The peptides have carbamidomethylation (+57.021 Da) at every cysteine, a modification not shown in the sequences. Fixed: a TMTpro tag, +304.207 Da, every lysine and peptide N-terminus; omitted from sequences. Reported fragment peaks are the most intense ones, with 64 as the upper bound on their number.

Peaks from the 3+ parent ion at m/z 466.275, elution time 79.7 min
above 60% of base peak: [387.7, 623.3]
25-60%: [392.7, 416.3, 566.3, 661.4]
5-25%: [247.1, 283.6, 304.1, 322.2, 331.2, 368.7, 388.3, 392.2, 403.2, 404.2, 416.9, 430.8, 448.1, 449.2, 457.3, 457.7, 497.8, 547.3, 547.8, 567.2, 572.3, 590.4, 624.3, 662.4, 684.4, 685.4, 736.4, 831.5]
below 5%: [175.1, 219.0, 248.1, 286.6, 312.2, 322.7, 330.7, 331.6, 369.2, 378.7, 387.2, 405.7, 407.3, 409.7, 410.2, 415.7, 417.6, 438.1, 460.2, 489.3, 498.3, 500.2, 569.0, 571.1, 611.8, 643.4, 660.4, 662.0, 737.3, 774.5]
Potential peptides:
#1 LATALGYVER (99%)
Formula: C57[13C]7H106N14[15N]2O18 | Calculated monoisotopic mass: 1395.8047 Da | Intensity explained: 62% | From protein: N-acetyltransferase domain-containing protein (KY5_1330c, A0A291Q4B3) | Species: Streptomyces formicae | Order not shown by the fragments: L1-T3
Fragment ions: 175.1 (y1) | 304.1 (y2) | 312.2 (y5++) | 331.2 (b4++) | 368.7 (y6++) | 387.7 (b5++) | 403.2 (y3) | 416.3 (b6++) | 497.8 (b7++) | 547.3 (b8++) | 566.3 (y4) | 567.2 (y4 M+1) | 590.4 (b3) | 611.8 (b9++) | 623.3 (y5) | 624.3 (y5 M+1) | 643.4 (b4-H2O) | 661.4 (b4) | 736.4 (y6) | 737.3 (y6 M+1) | 774.5 (b5) | 831.5 (b6)

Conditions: The sample comes from Streptomyces formicae. Recorded for this sample: material: whole-cell biomass; medium: SFM agar; time: 5 days growth. Proteolysis was carried out with trypsin. The fragmentation method was CID, and the measurements were made on Orbitrap Eclipse. Fragment masses are of low resolution, good to about 0.5 m/z.